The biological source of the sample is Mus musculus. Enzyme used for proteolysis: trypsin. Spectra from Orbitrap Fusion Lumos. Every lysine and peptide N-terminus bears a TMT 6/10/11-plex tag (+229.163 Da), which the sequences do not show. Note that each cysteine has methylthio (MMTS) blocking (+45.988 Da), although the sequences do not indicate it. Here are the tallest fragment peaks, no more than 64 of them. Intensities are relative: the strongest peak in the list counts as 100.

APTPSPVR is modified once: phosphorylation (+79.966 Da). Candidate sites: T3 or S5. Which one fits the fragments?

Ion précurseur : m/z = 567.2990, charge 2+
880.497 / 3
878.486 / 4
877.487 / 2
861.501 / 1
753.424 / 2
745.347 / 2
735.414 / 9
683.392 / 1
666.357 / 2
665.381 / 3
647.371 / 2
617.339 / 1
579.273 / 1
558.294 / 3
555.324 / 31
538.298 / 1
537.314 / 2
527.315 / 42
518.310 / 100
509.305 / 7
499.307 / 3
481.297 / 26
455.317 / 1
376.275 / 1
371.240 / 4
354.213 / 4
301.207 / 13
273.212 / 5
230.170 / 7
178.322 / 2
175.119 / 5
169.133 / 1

Evidence: y5 at 555.324 and b3 at 579.273. Fits T3. Does not fit S5. The modified residue is T3: APT[Phospho]PSPVR.

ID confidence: almost certain, 98%
Fragment matches:
175.119: y1
371.240: y3
555.324: y5
301.207: b1
579.273: b3
354.213: y3-NH3
537.314: y5-H2O
538.298: y5-NH3
735.414: y7-H3PO4
481.297: b3-H3PO4
665.381: b5-H3PO4
745.347: b5-H2O
861.501: b7-H3PO4
273.212: a1
518.310: precursor-H3PO4^2
558.294: precursor-H2O^2
230.170: cleaved tag